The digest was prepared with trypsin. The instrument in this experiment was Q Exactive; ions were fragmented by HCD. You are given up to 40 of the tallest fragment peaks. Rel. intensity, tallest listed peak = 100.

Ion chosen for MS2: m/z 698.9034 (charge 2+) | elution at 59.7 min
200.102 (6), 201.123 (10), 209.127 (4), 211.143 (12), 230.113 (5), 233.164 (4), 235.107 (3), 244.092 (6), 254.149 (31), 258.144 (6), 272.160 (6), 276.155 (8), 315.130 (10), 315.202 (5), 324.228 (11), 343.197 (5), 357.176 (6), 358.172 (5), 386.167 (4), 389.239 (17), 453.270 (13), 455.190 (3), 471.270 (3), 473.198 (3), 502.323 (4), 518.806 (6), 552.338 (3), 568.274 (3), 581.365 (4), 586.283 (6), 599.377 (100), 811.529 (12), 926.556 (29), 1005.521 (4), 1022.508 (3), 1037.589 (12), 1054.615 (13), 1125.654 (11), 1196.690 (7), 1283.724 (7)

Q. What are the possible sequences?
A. ISAAQDIVPILEK
Confidence: 99%

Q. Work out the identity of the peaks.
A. y(2) +EK 276.155, y(3) +L 389.239, y(4) +I 502.323, y(5) +P 599.377, y(7) +IV 811.529, y(8) +D 926.556, y(9) +Q 1054.615, y(10) +A 1125.654, y(11) +A 1196.690, y(12) +S 1283.724, b(2) +IS 201.123, b(3) +A 272.160, b(4) +A 343.197, b(6) +QD 586.283, y(2)-H2O 258.144, y(5)-H2O 581.365, y(9)-NH3 1037.589, y(9)-H2O(2+) 518.806, b(3)-H2O 254.149, b(6)-H2O 568.274, a(4) 315.202, internal AQ 200.102, internal PI 211.143, internal SAA 230.113, internal QD 244.092, internal AQD 315.130, internal PIL 324.228, internal QDI 357.176, internal SAAQ 358.172, internal AAQD 386.167, internal PILE 453.270

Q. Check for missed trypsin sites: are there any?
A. No, none.

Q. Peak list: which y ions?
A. y2, y3, y4, y5, y7, y8, y9, y10, y11 and y12.

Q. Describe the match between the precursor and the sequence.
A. A theoretical m/z of 698.9059 puts the error at -3.6 ppm.